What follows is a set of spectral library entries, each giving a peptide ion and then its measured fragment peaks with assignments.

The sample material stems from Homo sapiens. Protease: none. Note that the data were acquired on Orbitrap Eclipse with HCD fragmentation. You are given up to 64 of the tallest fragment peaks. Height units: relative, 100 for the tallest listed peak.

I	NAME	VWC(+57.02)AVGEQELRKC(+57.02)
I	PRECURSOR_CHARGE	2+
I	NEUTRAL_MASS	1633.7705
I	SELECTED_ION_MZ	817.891
# Product m/z | Rel. Int. % | annotation
127.085 | 21 | 
129.102 | 6 | 
130.064 | 4 | 
132.079 | 5 | 
133.042 | 8 | immonium C(cam)
159.091 | 16 | immonium W
163.303 | 4 | 
181.548 | 18 | 
187.084 | 14 | 
204.076 | 9 | 
211.121 | 4 | 
232.072 | 9 | C(+57.02)A internal
258.159 | 25 | a2
286.154 | 35 | b2
327.141 | 6 | 
331.142 | 14 | C(+57.02)AV internal
347.113 | 9 | 
355.175 | 9 | 
402.064 | 4 | 
418.161 | 6 | 
426.213 | 17 | 
446.184 | 22 | b3
463.239 | 8 | y3
489.234 | 5 | 
517.224 | 14 | b4
576.331 | 13 | y4
675.319 | 19 | y11^2+
705.359 | 7 | y5
768.356 | 14 | y12^2+
768.839 | 11 | 
812.058 | 6 | 
812.380 | 8 | 
833.429 | 18 | y6
841.437 | 11 | 
940.521 | 6 | 
962.476 | 17 | y7
1019.493 | 100 | y8
1118.556 | 45 | y9
1171.602 | 8 | y10-H2O
1189.600 | 44 | y10
1332.606 | 6 | y11-NH3
1349.624 | 49 | y11
1351.549 | 10 | 
$$$$
Estimated probability: 99%

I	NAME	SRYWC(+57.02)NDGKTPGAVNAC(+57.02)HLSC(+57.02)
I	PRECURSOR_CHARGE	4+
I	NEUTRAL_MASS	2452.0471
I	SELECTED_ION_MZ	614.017
# Product m/z | Rel. Int. % | annotation
129.101 | 17 | 
133.041 | 20 | 
155.080 | 14 | PG internal
159.090 | 9 | immonium W
162.020 | 14 | 
179.047 | 51 | y1
205.096 | 23 | 
226.118 | 17 | PGA internal
227.114 | 13 | b2-NH3
244.139 | 11 | b2
251.149 | 12 | HL internal
266.080 | 16 | y2
297.190 | 9 | 
298.097 | 19 | C(+57.02)H internal
318.181 | 80 | 
369.135 | 14 | AC(+57.02)H internal
407.203 | 11 | b3
411.185 | 10 | C(+57.02)HL internal
482.220 | 11 | AC(+57.02)HL internal
483.185 | 18 | b7-NH3^2+
498.218 | 9 | y4-H2O
516.225 | 18 | y4
565.283 | 10 | 
593.286 | 28 | b4
596.265 | 23 | 
603.761 | 9 | 
606.311 | 15 | 
606.575 | 21 | 
606.824 | 15 | 
610.578 | 21 | 
610.825 | 66 | 
611.075 | 70 | 
626.268 | 10 | b10-NH3^2+
634.780 | 23 | b10^2+
662.306 | 11 | 
676.258 | 32 | y5
677.272 | 10 | 
683.302 | 18 | b11^2+
702.814 | 9 | b12-H2O^2+
703.313 | 13 | b12-NH3^2+
711.817 | 27 | b12^2+
724.338 | 9 | 
725.338 | 25 | 
729.334 | 10 | 
733.351 | 19 | 
733.830 | 9 | 
738.330 | 67 | b13-H2O^2+
739.818 | 12 | 
747.324 | 100 | b13^2+
747.838 | 48 | 
753.325 | 22 | b5
787.861 | 15 | b14-H2O^2+
788.367 | 17 | b14-NH3^2+
796.867 | 18 | b14^2+
844.312 | 18 | y7-NH3
854.374 | 12 | 
861.336 | 64 | y7
867.362 | 13 | b6
982.388 | 52 | b7
1039.411 | 28 | b8
1056.431 | 38 | 
1167.498 | 18 | b9
1250.539 | 11 | b10-H2O
1268.538 | 11 | b10
$$$$
Estimated probability: 99%

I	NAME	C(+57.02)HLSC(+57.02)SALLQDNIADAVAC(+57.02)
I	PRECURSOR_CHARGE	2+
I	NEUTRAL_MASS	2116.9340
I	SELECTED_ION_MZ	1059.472
# Product m/z | Rel. Int. % | annotation
133.042 | 9 | a1
162.021 | 9 | 
179.047 | 83 | y1
181.554 | 16 | 
187.070 | 12 | AD internal
230.076 | 19 | DN internal
242.148 | 16 | LQ internal
244.092 | 16 | QD internal
250.085 | 88 | y2
258.107 | 18 | ADA internal
281.070 | 17 | 
286.139 | 12 | DAV internal
298.096 | 71 | b2
340.129 | 9 | 
341.110 | 8 | 
343.163 | 8 | DNI internal
349.156 | 9 | y3
357.176 | 23 | LQD internal
358.138 | 16 | QDN internal
409.175 | 8 | 
411.183 | 44 | b3
412.175 | 9 | 
414.199 | 10 | DNIA internal
426.199 | 12 | 
428.220 | 8 | 
454.196 | 14 | 
471.221 | 17 | LQDN internal
480.205 | 8 | b4-H2O
481.194 | 8 | 
498.216 | 20 | b4
567.263 | 8 | 
584.297 | 12 | 
640.253 | 13 | 
657.284 | 8 | 
658.260 | 12 | 
700.311 | 18 | b12^2+
727.275 | 13 | b6-H2O
745.271 | 11 | b6
756.849 | 25 | b13^2+
757.841 | 11 | 
770.357 | 16 | 
788.330 | 10 | 
793.364 | 8 | 
798.303 | 34 | b7-H2O
816.311 | 59 | b7
850.396 | 9 | 
901.404 | 21 | a8
902.390 | 9 | 
911.390 | 11 | b8-H2O
929.397 | 100 | b8
931.390 | 15 | y9-NH3
1014.478 | 11 | 
1025.466 | 8 | 
1042.482 | 64 | b9
1170.547 | 29 | b10
1171.536 | 18 | y11-H2O
1285.551 | 20 | b11
1382.579 | 10 | b12-NH3
1399.615 | 23 | b12
1400.589 | 17 | 
1401.617 | 11 | 
1512.685 | 14 | b13
1513.669 | 13 | 
1769.813 | 9 | b16
$$$$
Estimated probability: 99%

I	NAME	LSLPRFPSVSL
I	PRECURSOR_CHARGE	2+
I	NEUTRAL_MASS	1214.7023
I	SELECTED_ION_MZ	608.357
# Product m/z | Rel. Int. % | annotation
132.101 | 20 | y1
173.127 | 23 | a2
181.531 | 3 | 
181.568 | 8 | 
183.112 | 5 | b2-H2O
187.106 | 5 | SV internal
201.122 | 22 | b2
219.133 | 79 | y2
219.182 | 3 | 
296.196 | 23 | b3-H2O
318.200 | 3 | y3
384.207 | 4 | 
386.209 | 3 | 
433.745 | 3 | 
440.753 | 3 | b8-H2O^2+
442.756 | 4 | y8-H2O^2+
451.761 | 7 | y8^2+
485.298 | 9 | 
490.289 | 5 | b9-H2O^2+
499.294 | 4 | b9^2+
502.285 | 6 | y5
508.301 | 7 | y9^2+
533.805 | 6 | b10-H2O^2+
542.808 | 5 | b10^2+
543.319 | 4 | 
567.343 | 9 | 
585.320 | 5 | 
599.345 | 3 | precursor-H2O^2+
649.350 | 3 | y6
656.387 | 5 | 
657.084 | 3 | 
680.384 | 3 | 
684.380 | 9 | PRFPSV internal
685.393 | 3 | 
686.432 | 6 | a6
698.394 | 3 | 
714.426 | 11 | b6
753.399 | 7 | 
769.460 | 3 | 
771.414 | 11 | 
789.418 | 5 | 
797.459 | 8 | 
805.454 | 4 | y7
856.487 | 3 | 
866.478 | 6 | 
867.465 | 3 | 
870.513 | 7 | a8
880.499 | 13 | b8-H2O
884.494 | 11 | y8-H2O
898.511 | 28 | b8
902.505 | 100 | y8
953.523 | 3 | 
967.560 | 4 | 
968.578 | 2 | 
969.582 | 41 | a9
971.548 | 7 | 
979.549 | 3 | 
997.577 | 72 | b9
1015.591 | 13 | y9
1056.612 | 5 | a10
1057.636 | 2 | 
1066.592 | 8 | b10-H2O
1084.608 | 17 | b10
1102.620 | 19 | y10
$$$$
Estimated probability: 99%

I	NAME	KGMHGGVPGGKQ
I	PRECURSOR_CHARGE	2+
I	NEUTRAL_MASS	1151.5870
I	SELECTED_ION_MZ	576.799
# Product m/z | Rel. Int. % | annotation
127.087 | 5 | PG-CO internal
129.101 | 84 | 
130.049 | 20 | y1-NH3
147.075 | 34 | y1
155.080 | 7 | PG internal
181.558 | 6 | 
186.122 | 30 | b2
195.084 | 4 | 
212.102 | 12 | PGG internal
243.144 | 14 | GGK internal
253.128 | 4 | 
258.146 | 4 | y2-NH3
269.110 | 5 | 
275.172 | 12 | y2
285.007 | 3 | 
293.020 | 9 | 
299.153 | 4 | b3-H2O
317.167 | 5 | b3
323.181 | 7 | 
326.127 | 7 | GMH internal
332.186 | 5 | 
340.197 | 64 | PGGK internal
351.176 | 9 | HGGV internal
355.069 | 8 | 
358.210 | 5 | 
383.154 | 4 | 
389.218 | 4 | y4
418.719 | 6 | y9^2+
426.227 | 6 | a4
451.228 | 5 | 
454.221 | 21 | b4
455.232 | 4 | 
482.220 | 5 | 
486.266 | 66 | y5
493.242 | 3 | b5-H2O
494.755 | 3 | b11-H2O^2+
495.251 | 4 | b11-NH3^2+
503.766 | 19 | b11^2+
508.265 | 4 | 
511.244 | 11 | b5
512.761 | 11 | y11^2+
513.256 | 5 | 
539.238 | 8 | 
559.279 | 8 | 
567.787 | 12 | precursor-H2O^2+
568.280 | 27 | precursor-NH3^2+
639.338 | 32 | a7
649.325 | 11 | b7-H2O
650.316 | 7 | b7-NH3
651.332 | 4 | 
667.333 | 100 | b7
667.594 | 4 | 
699.378 | 14 | y8
764.370 | 6 | 
793.399 | 4 | 
821.400 | 15 | b9
836.432 | 7 | y9
850.436 | 9 | a10
878.424 | 37 | b10
880.414 | 4 | 
895.469 | 4 | 
998.452 | 6 | 
1006.517 | 20 | b11
1024.507 | 5 | y11
$$$$
Estimated probability: 99%

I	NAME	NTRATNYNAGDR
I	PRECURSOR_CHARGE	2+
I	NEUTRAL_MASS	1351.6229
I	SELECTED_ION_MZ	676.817
# Product m/z | Rel. Int. % | annotation
136.074 | 22 | immonium Y
139.380 | 9 | 
158.090 | 25 | y1-NH3
171.074 | 10 | 
175.117 | 100 | y1
181.539 | 17 | 
181.574 | 16 | 
188.102 | 17 | a2
198.087 | 16 | b2-H2O
241.126 | 11 | 
298.094 | 17 | 
330.132 | 9 | 
338.147 | 13 | 
344.206 | 10 | a3
347.166 | 12 | y3
355.173 | 16 | b3-NH3
418.199 | 9 | y4
498.214 | 9 | 
532.243 | 15 | y5
544.271 | 11 | b5
646.311 | 10 | 
654.807 | 13 | 
658.321 | 27 | b6
659.315 | 15 | 
667.811 | 26 | precursor-H2O^2+
668.306 | 60 | precursor-NH3^2+
695.308 | 18 | y6
792.345 | 11 | 
793.384 | 16 | a7
809.353 | 23 | y7
821.381 | 15 | b7
822.417 | 12 | 
910.400 | 31 | y8
911.423 | 14 | 
935.437 | 22 | b8
981.430 | 56 | y9
1178.523 | 41 | b11
1196.519 | 12 | 
$$$$
Estimated probability: 99%